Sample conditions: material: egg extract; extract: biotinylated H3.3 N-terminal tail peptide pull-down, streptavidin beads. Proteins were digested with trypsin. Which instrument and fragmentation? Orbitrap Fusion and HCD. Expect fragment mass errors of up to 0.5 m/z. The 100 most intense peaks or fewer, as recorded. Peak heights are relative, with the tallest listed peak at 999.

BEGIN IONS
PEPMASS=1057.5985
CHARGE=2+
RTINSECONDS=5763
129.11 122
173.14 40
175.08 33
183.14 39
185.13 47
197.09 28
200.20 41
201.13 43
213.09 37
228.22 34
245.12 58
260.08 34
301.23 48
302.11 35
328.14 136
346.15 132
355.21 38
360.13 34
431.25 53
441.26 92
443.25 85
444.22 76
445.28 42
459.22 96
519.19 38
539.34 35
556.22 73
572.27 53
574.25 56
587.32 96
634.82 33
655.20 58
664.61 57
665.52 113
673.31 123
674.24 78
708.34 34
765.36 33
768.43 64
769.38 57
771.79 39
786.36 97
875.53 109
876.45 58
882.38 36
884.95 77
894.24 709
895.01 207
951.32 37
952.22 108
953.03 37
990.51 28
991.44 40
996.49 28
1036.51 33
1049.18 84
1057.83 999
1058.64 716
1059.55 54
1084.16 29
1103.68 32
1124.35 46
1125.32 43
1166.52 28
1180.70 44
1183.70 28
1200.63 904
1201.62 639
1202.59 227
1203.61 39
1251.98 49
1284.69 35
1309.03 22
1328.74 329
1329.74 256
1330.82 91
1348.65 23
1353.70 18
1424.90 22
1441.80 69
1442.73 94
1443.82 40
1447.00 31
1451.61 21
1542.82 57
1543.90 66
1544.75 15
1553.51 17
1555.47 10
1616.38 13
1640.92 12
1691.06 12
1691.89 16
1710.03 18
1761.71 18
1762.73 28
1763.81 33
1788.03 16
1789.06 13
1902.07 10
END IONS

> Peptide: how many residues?
20 amino acid residues.

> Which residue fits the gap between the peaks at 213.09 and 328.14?
The peaks are 115.05 apart, matching aspartate (D) with residue mass 115.03.

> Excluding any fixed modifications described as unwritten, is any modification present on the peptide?
Negative.

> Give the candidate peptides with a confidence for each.
VIDPFTIKPLDAATILSSGR
Assignment confidence: confident, 99%

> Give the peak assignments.
mz,ion
175.08,y1
185.13,a2
213.09,b2
328.14,b3
519.19,y5
572.27,b5
673.31,b6
768.43,b7-H2O
786.36,b7
875.53,y9
876.45,y9 M+1
884.95,y17-H2O^2
894.24,y17^2
990.51,y10
1103.68,y11
1200.63,y12
1201.62,y12 M+1
1328.74,y13
1329.74,y13 M+1
1353.70,a13
1441.80,y14
1542.82,y15
1543.90,y15 M+1
1691.89,b16-NH3